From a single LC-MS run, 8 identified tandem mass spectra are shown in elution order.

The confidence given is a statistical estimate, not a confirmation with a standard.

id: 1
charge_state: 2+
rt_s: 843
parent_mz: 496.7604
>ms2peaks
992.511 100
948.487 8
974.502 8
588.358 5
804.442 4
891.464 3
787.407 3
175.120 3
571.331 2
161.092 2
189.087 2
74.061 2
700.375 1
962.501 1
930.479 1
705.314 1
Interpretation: TSSEGSRLR (prob. 0.99)
Precursor mass error: +1.6 ppm
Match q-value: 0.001
Neutral mass: 991.506 Da
Fragment ions:
74.061,a1
161.092,a2
175.120,y1
189.087,b2
571.331,y5-NH3
588.358,y5
700.375,y6-NH3
705.314,b7
787.407,y7-NH3
804.442,y7
891.464,y8
992.511,prec

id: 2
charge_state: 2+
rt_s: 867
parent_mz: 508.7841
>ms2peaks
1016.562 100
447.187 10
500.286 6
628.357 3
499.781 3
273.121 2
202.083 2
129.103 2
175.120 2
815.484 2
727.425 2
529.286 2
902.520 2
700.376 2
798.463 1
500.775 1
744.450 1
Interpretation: NSAVVSRQR (prob. 0.99)
Precursor mass error: +1.3 ppm
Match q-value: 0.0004
Neutral mass: 1015.554 Da
Fragment ions:
175.120,y1
202.083,b2
273.121,b3
499.781,prec-H2O++
529.286,y4-NH3
628.357,y5-NH3
727.425,y6-NH3
744.450,y6
798.463,y7-NH3
815.484,y7
902.520,y8
1016.562,prec

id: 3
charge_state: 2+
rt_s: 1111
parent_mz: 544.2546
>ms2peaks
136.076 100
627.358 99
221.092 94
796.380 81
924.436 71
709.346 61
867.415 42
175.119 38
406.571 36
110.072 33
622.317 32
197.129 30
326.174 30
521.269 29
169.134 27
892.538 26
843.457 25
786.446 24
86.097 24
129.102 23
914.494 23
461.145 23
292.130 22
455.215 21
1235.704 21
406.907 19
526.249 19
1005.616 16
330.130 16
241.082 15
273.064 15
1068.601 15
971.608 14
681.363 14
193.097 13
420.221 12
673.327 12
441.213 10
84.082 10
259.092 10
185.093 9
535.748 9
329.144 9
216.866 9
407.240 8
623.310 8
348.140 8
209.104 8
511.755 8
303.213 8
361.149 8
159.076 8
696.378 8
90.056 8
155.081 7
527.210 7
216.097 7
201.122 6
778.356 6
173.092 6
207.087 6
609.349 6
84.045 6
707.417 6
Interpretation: YGASSTTSTGR (prob. 0.99)
Precursor mass error: +0.4 ppm
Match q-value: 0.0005
Neutral mass: 1086.495 Da
Fragment ions:
136.076,immonium Y
159.076,int. AS
175.119,y1
193.097,a2
216.097,int. GAS
221.092,b2
292.130,b3
361.149,b4-H2O
420.221,y4
521.269,y5
622.317,y6
709.346,y7
796.380,y8
867.415,y9
924.436,y10

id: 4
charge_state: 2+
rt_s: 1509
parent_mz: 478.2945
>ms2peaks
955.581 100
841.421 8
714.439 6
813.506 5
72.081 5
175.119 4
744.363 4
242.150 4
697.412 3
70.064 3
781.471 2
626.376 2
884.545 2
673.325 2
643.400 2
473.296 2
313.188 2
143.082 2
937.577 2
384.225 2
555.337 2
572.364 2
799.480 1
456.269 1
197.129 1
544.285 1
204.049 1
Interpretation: AAVAAVAARR (prob. 0.99)
Precursor mass error: +2.2 ppm
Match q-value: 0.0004
Neutral mass: 954.574 Da
Fragment ions:
72.081,immonium V
143.082,b2
175.119,y1
242.150,b3
313.188,b4
384.225,b5
456.269,y4-NH3
473.296,y4
555.337,y5-NH3
572.364,y5
626.376,y6-NH3
643.400,y6
697.412,y7-NH3
714.439,y7
781.471,b9
813.506,y8
884.545,y9
955.581,prec

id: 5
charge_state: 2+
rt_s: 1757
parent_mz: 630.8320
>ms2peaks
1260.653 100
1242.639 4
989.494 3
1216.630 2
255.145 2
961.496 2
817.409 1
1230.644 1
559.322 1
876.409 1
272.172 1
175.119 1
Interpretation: STVREESSIPR (prob. 0.90)
Precursor mass error: +2.0 ppm
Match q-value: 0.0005
Neutral mass: 1259.649 Da
Fragment ions:
175.119,y1
255.145,y2-NH3
272.172,y2
559.322,y5
817.409,y7
876.409,b8
961.496,a9
989.494,b9
1260.653,prec

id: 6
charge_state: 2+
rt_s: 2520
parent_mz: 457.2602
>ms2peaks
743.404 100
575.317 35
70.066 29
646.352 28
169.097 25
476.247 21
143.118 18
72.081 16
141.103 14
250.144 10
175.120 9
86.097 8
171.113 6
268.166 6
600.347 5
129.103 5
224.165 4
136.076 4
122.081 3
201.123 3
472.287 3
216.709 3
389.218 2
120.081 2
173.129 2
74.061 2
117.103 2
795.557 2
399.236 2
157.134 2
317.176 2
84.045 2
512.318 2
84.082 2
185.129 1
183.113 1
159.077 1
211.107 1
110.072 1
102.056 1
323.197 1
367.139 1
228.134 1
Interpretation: AVPAVSVDR (prob. 0.99)
Precursor mass error: +3.2 ppm
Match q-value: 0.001
Neutral mass: 912.506 Da
Fragment ions:
70.066,immonium P
72.081,immonium V
141.103,int. PA-CO
143.118,a2
169.097,int. PA
171.113,b2
175.120,y1
268.166,b3
389.218,y3
476.247,y4
575.317,y5
646.352,y6
743.404,y7

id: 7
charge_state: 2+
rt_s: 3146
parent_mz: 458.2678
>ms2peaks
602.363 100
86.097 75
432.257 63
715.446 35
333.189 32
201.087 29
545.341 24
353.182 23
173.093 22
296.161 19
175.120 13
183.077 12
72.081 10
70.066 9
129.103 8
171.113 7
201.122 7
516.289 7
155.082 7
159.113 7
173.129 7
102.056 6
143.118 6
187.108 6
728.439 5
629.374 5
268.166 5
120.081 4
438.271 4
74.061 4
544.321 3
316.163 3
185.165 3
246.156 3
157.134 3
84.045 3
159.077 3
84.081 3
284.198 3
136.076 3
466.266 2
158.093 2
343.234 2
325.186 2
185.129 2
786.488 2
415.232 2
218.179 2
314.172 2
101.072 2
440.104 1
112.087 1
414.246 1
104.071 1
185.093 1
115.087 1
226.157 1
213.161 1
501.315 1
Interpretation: EALGLVSAR (prob. 0.99)
Precursor mass error: +2.7 ppm
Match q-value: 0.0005
Neutral mass: 914.521 Da
Fragment ions:
72.081,immonium V
84.045,immonium E-H2O
86.097,immonium L/I
102.056,a1
112.087,immonium R-NH3
143.118,int. LG-CO
157.134,int. AL-CO
158.093,y1-NH3
159.077,int. SA
159.113,int. VS-CO
171.113,int. LG
173.093,a2
175.120,y1
183.077,b2-H2O
185.129,int. AL
185.165,int. LV-CO
187.108,int. VS
201.087,b2
213.161,int. LV
246.156,y2
284.198,int. LGL
296.161,b3-H2O
314.172,b3
316.163,y3-NH3
333.189,y3
353.182,b4-H2O
414.246,y4-H2O
415.232,y4-NH3
432.257,y4
466.266,b5-H2O
545.341,y5
602.363,y6
715.446,y7
786.488,y8

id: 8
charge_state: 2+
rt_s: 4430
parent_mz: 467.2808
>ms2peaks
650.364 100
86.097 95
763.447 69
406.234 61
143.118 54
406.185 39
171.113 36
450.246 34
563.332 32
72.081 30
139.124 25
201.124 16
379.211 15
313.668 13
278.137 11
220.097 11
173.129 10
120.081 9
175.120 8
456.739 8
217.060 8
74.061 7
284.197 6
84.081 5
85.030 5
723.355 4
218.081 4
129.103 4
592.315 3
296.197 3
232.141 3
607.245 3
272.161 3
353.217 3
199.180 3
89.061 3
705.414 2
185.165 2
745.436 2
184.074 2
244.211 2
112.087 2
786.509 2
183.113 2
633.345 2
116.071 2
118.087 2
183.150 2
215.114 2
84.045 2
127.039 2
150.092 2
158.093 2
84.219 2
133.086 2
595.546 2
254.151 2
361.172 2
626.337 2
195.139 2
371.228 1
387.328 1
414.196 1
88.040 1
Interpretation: AVISLAFGR (prob. 0.99)
Precursor mass error: +2.9 ppm
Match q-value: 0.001
Neutral mass: 932.547 Da
Fragment ions:
72.081,immonium V
86.097,immonium L/I
112.087,immonium R-NH3
120.081,immonium F
143.118,a2
158.093,y1-NH3
171.113,b2
173.129,int. IS-CO
175.120,y1
183.113,int. IS-H2O
201.124,int. IS
215.114,y2-NH3
232.141,y2
254.151,int. SLA-H2O
272.161,int. SLA
284.197,b3
353.217,b4-H2O
371.228,b4
379.211,y3
450.246,y4
563.332,y5
650.364,y6
745.436,y7-H2O
763.447,y7

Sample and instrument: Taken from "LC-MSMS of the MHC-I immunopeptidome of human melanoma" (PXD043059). Source species: Homo sapiens. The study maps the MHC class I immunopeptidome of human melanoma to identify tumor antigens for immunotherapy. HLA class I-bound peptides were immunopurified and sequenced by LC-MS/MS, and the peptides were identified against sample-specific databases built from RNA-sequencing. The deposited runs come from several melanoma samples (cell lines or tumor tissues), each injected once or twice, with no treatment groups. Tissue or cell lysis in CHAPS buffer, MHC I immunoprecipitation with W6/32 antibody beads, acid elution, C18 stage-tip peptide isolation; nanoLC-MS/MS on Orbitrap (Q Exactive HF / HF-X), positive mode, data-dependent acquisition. Recorded for this sample: extract: MHC class I immunoprecipitated peptides. Digestion: none; peptides measured without protease treatment.